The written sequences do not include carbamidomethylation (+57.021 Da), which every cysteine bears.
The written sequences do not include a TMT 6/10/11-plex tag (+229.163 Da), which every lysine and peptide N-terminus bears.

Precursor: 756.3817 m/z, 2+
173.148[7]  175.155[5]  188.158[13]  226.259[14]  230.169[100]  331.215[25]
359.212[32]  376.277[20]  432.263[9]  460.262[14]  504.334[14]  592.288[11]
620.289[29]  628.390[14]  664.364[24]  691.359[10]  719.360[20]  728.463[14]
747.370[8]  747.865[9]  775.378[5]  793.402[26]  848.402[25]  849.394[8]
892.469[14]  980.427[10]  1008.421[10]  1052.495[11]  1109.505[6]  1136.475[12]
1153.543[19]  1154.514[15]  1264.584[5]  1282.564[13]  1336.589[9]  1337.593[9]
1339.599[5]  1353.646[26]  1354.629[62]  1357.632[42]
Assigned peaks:
cleaved tag: 230.17
b1: 359.21
b3: 620.29
y4: 793.40
b5: 848.40
a1: 331.22
y3: 664.36
b4: 719.36
y1: 376.28
y7: 1153.54
y2: 504.33
b2: 460.26
y5: 892.47
b7: 1136.48
a3: 592.29
y6: 1052.50
a4: 691.36
b6: 1008.42
a2: 432.26
prec-NH3++: 747.87
prec-H2O++: 747.37
Suggested sequence: ETCVECQK
Chance of being right: 99%
Modified residues: only the fixed ones
Elemental formula: C56[13C]8H108N14[15N]2O21S2
Precursor mass error: -2.4 ppm
Protein: LIM domain and actin-binding protein 1 (LIMA1, Q9UHB6)

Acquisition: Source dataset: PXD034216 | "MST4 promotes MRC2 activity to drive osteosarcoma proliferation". The sample derives from Homo sapiens. Proteins were proteolysed with trypsin. Spectra were recorded on Orbitrap Fusion using HCD fragmentation.